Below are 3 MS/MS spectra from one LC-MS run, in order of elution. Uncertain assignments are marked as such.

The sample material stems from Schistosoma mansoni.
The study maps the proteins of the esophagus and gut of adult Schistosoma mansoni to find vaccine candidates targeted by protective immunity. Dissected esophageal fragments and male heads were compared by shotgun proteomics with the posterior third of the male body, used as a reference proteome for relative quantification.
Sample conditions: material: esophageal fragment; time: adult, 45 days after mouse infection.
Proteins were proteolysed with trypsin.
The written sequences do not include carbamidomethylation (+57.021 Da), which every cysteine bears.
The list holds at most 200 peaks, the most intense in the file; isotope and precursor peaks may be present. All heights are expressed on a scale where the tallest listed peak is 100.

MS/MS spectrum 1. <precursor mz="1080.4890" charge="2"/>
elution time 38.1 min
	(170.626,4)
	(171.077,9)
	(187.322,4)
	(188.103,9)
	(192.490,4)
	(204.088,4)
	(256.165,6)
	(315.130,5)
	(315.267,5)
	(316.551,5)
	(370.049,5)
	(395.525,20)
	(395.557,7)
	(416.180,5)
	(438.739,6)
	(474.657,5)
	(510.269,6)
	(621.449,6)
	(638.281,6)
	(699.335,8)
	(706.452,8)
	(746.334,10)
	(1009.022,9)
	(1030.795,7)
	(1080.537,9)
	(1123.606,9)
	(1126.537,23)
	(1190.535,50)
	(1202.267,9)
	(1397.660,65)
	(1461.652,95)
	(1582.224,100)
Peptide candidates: no reliable match

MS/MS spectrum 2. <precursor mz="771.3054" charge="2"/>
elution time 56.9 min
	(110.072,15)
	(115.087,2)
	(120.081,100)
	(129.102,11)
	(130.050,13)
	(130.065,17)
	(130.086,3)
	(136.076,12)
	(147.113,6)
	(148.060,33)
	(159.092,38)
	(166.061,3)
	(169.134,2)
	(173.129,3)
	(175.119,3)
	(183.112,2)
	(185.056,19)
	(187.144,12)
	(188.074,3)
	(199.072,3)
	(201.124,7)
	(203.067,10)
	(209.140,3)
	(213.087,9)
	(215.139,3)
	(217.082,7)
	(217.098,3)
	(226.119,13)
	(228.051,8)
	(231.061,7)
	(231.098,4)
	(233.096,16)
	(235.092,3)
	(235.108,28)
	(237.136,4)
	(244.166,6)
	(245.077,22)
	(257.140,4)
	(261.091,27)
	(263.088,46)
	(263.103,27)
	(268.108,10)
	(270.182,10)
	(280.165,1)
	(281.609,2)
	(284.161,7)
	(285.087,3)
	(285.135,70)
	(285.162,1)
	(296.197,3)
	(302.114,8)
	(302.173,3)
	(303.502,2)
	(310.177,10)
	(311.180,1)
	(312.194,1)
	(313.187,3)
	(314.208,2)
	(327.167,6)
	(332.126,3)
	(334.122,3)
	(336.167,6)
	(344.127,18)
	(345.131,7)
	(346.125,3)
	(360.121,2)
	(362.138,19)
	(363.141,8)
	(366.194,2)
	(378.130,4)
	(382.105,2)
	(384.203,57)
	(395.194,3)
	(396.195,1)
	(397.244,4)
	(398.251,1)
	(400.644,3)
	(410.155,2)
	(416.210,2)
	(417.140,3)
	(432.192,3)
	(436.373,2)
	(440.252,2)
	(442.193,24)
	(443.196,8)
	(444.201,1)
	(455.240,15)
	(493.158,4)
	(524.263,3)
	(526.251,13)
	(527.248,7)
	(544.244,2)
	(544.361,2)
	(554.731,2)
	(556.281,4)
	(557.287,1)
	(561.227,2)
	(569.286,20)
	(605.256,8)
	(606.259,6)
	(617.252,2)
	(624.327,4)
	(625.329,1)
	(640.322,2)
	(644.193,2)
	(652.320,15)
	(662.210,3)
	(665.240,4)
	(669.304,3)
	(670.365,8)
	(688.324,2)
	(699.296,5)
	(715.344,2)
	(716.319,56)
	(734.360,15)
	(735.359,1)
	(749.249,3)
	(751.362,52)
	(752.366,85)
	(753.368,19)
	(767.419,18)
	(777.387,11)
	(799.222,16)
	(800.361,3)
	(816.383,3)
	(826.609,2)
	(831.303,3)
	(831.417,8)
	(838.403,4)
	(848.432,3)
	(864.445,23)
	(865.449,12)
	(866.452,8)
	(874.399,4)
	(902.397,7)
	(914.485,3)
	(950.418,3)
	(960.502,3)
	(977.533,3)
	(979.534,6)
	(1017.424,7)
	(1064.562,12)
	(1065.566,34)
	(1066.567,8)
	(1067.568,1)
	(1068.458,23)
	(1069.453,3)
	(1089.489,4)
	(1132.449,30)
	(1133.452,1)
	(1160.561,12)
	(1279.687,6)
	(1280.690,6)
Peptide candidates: unassigned
Some peaks fit a peptide that may have been co-isolated: METLSILPQTDYK, 2+, precursor 769.89. Ions: 147.11: y1 | 261.09: b2 | 310.18: y2 | 362.14: b3 | 526.25: y4 | 751.36: y6 | 864.45: y7 | 977.53: y8 | 1064.56: y9

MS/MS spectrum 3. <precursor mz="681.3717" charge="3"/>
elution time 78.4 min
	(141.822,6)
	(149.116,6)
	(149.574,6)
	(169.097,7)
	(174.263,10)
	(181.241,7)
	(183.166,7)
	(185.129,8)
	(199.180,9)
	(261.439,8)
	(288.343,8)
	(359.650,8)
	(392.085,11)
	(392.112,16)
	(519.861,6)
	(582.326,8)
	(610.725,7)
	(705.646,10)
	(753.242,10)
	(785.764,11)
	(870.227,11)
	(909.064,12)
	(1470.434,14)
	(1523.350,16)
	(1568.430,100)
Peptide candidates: unknown